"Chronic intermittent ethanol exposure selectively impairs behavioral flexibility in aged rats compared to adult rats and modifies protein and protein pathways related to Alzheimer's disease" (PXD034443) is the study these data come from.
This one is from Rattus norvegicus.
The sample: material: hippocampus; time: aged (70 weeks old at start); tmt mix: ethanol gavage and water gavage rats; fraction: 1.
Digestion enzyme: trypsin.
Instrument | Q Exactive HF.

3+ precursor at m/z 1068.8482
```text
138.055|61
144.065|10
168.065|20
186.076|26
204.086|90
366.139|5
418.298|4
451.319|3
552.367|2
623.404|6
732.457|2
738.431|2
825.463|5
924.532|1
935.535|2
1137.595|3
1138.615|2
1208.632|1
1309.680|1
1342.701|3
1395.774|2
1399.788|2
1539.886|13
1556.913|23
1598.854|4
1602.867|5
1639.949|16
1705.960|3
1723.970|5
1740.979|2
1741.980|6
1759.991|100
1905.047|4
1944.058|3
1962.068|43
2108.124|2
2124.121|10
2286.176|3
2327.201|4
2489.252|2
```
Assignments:
ion	m/z
HexNAc fragment oxonium	138.055
HexNAc fragment oxonium	144.065
HexNAc-2H2O oxonium	168.065
HexNAc-H2O oxonium	186.076
HexNAc oxonium	204.086
HexHexNAc oxonium	366.139
b1+	418.298
y1+	451.319
y2+	552.367
y3+	623.404
b4+	732.457
y4+	738.431
y5+	825.463
y6+	924.532
Y0+	1556.913
Y1+	1759.991
Best match: [TMTpro]-ITNVSDATK[TMTpro] plus an N-glycan near 1648 Da; its composition is open (good, 90%)
Precursor neutral mass: 3203.523 Da